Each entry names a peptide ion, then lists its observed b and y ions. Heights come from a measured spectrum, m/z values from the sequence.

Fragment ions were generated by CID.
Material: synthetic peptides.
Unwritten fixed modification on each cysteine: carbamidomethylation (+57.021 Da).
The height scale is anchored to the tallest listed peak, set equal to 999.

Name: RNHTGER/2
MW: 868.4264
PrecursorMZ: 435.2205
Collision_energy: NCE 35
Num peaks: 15
175.119 797 y1
255.133 32 b4++
271.151 176 b2
300.148 51 y5++
304.162 306 y2
348.165 170 b6++
357.170 148 y6++
361.183 86 y3
408.210 550 b3
462.231 107 y4
509.258 59 b4
566.279 84 b5
599.290 261 y5
695.322 999 b6
713.333 483 y6

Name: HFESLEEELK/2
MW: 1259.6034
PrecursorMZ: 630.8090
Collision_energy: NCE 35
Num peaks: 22
260.197 122 y2
285.135 357 b2
307.650 3 b5++
372.172 13 b6++
389.239 31 y3
414.177 59 b3
436.693 5 b7++
501.209 44 b4
501.214 44 b8++
518.282 131 y4
557.756 4 b9++
562.280 17 y9++
614.293 58 b5
647.325 58 y5
743.336 153 b6
760.409 60 y6
847.441 314 y7
872.378 136 b7
976.483 999 y8
1001.421 485 b8
1114.505 180 b9
1123.552 615 y9

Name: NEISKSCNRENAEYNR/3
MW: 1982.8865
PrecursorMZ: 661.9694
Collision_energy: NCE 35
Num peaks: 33
244.093 77 b2
289.162 5 y2
330.172 1 b6++
357.177 110 b3
383.678 1 y6++
410.187 4 b7++
444.209 28 b4
448.199 3 y7++
452.225 56 y3
467.208 1 b8++
526.249 18 y8++
545.259 15 b9++
572.304 15 b5
581.268 354 y4
583.271 22 y9++
609.780 11 b10++
652.305 109 y5
666.802 1 b11++
702.320 4 b12++
706.802 556 y11++
766.348 40 y6
766.842 40 b13++
770.850 204 y12++
814.366 999 y13++
848.373 7 b14++
870.908 565 y14++
895.390 18 y7
933.409 3 b8
935.429 20 y15++
1051.492 1 y8
1089.511 1 b9
1218.553 1 b10
1332.596 1 b11

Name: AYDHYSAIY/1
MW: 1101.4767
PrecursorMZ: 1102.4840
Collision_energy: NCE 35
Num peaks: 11
350.135 1 b3
453.234 1 y4
487.194 46 b4
616.298 3 y5
650.257 165 b5
737.289 97 b6
753.357 36 y6
808.326 392 b7
868.384 16 y7
921.410 999 b8
1031.447 2 y8

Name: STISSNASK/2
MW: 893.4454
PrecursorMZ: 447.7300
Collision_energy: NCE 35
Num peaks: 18
147.113 81 y1
189.087 297 b2
210.116 2 y4++
234.145 55 y2
297.148 9 y6++
302.171 72 b3
305.182 30 y3
353.690 364 y7++
389.203 145 b4
404.214 97 y8++
419.225 274 y4
506.257 261 y5
590.278 8 b6
593.289 916 y6
661.315 41 b7
706.373 999 y7
748.347 41 b8
807.421 10 y8

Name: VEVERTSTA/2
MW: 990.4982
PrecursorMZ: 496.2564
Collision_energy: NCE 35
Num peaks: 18
191.103 81 y2
229.118 507 b2
278.135 22 y3
328.187 102 b3
357.693 34 b6++
379.182 20 y4
382.201 90 y7++
401.209 18 b7++
451.733 254 b8++
457.229 52 b4
535.283 90 y5
613.330 38 b5
664.326 258 y6
714.378 59 b6
763.394 999 y7
801.410 174 b7
892.437 39 y8
902.458 11 b8

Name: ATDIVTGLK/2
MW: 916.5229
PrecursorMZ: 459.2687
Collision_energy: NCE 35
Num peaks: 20
147.113 31 y1
173.092 301 b2
209.637 1 y4++
259.171 9 y5++
260.197 19 y2
288.119 146 b3
315.713 4 y6++
317.218 127 y3
373.226 235 y7++
401.203 287 b4
418.266 305 y4
423.750 82 y8++
500.271 154 b5
517.334 693 y5
601.319 88 b6
630.419 223 y6
658.341 29 b7
745.445 999 y7
771.425 96 b8
846.493 26 y8

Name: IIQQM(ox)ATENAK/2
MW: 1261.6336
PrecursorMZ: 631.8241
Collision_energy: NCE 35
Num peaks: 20
218.150 41 y2
227.175 87 b2
332.193 118 y3
355.234 151 b3
390.681 18 y7++
454.711 6 y8++
461.235 182 y4
483.293 63 b4
518.740 999 y9++
562.283 202 y5
575.282 163 y10++
701.365 88 b6
780.356 195 y7
802.413 83 b7
908.414 382 y8
931.455 101 b8
1036.473 303 y9
1045.498 61 b9
1116.535 86 b10
1149.557 3 y10

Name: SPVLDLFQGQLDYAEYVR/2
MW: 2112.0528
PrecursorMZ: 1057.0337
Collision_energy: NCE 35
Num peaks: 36
397.245 46 b4
437.251 138 y3
512.271 97 b5
566.293 149 y4
578.785 4 y9++
607.296 70 y10++
625.356 142 b6
637.330 211 y5
671.325 10 y11++
744.859 45 y12++
772.424 152 b7
800.394 312 y6
801.402 79 y13++
900.483 325 b8
915.421 434 y7
915.457 434 y15++
957.504 75 b9
964.991 13 y16++
1013.518 72 y17++
1028.505 351 y8
1085.563 103 b10
1156.563 192 y9
1198.647 161 b11
1213.585 999 y10
1313.674 150 b12
1341.643 401 y11
1476.737 102 b13
1488.712 450 y12
1547.774 105 b14
1601.796 138 y13
1676.817 130 b15
1716.823 173 y14
1829.907 46 y15
1839.880 58 b16
1928.975 5 y16
1938.948 70 b17

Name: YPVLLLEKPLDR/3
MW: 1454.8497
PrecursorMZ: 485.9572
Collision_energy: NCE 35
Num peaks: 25
175.119 29 y1
250.645 26 y4++
261.123 107 b2
290.146 8 y2
314.692 23 y5++
360.192 17 b3
379.214 9 y6++
403.230 16 y3
435.756 49 y7++
492.298 56 y8++
500.283 196 y4
527.321 5 b9++
548.840 167 y9++
586.360 18 b5
598.374 999 y10++
628.378 29 y5
641.376 34 b11++
646.900 935 y11++
699.444 16 b6
757.420 24 y6
828.487 41 b7
870.504 14 y7
956.582 11 b8
983.588 7 y8
1096.672 1 y9

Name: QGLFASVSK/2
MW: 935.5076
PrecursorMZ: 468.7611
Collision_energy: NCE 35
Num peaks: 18
147.113 49 y1
186.087 34 b2
234.145 232 y2
246.145 3 y5++
299.171 190 b3
319.679 68 y6++
333.213 158 y3
376.221 112 y7++
420.245 772 y4
446.240 67 b4
491.282 999 y5
517.277 18 b5
604.309 12 b6
638.351 527 y6
703.377 48 b7
751.435 127 y7
790.409 60 b8
808.456 48 y8

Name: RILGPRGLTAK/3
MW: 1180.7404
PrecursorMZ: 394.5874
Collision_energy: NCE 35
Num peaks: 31
147.113 114 y1
160.102 8 y3++
192.142 3 b3++
218.150 23 y2
245.155 1 y5++
269.179 2 b5++
270.192 19 b2
319.198 14 y3
323.206 3 y6++
347.230 38 b6++
383.277 105 b3
400.243 3 y8++
432.282 52 y4
432.282 52 b8++
440.298 50 b4
456.785 20 y9++
482.806 386 b9++
489.303 34 y5
513.327 52 y10++
518.325 999 b10++
537.351 1 b5
645.404 1 y6
693.452 1 b6
742.457 2 y7
750.473 1 b7
799.478 5 y8
863.557 1 b8
912.562 5 y9
964.605 2 b9
1025.647 1 y10
1035.642 1 b10